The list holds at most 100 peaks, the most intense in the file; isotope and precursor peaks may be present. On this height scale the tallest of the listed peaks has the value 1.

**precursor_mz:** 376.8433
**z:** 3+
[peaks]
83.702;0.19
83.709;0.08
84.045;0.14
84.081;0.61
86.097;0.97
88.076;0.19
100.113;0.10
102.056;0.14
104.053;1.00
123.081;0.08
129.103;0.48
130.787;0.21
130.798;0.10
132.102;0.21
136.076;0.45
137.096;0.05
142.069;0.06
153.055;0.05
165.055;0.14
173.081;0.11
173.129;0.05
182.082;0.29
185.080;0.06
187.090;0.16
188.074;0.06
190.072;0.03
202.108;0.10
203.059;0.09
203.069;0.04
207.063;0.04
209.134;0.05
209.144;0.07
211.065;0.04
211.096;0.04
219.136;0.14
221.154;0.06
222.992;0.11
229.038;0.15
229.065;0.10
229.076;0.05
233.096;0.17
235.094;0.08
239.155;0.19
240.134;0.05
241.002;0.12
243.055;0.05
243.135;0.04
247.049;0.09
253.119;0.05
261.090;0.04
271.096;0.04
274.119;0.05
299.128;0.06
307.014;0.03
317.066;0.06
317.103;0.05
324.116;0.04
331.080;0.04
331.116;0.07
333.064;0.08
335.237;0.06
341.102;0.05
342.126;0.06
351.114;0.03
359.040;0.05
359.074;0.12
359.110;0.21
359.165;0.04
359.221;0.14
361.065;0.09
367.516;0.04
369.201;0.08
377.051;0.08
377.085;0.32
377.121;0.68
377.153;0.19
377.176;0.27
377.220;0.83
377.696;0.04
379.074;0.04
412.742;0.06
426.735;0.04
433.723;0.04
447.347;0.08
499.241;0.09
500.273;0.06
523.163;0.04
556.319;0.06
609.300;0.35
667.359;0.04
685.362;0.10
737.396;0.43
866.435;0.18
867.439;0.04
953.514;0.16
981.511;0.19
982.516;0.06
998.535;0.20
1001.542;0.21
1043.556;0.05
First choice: MMEKAREAY, probability 0.99
Modified residues: none
Monoisotopic mass: 1127.5104 Da
Mass error: -2.0 ppm
Protein: Pre-mRNA-processing factor 6 (PRPF6, O94906)
Organism: Homo sapiens
Residues whose order the peaks leave open: A5-E7
Assigned peaks:
ion	m/z
E-H2O immonium	84.05
K-NH3 immonium	84.08
E immonium	102.06
M immonium	104.05
Y immonium	136.08
y1	182.08
a2	235.09
y2	253.12
y6++	369.20
y7++	433.72
y8++	499.24
y5	609.30
y6	737.40
y7	866.44
y7 isotope	867.44

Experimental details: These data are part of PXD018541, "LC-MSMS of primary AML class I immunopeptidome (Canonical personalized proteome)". Material from Homo sapiens was analysed. Proteolytic digestion was not part of the sample preparation. What were the spectra measured on? Q Exactive HF.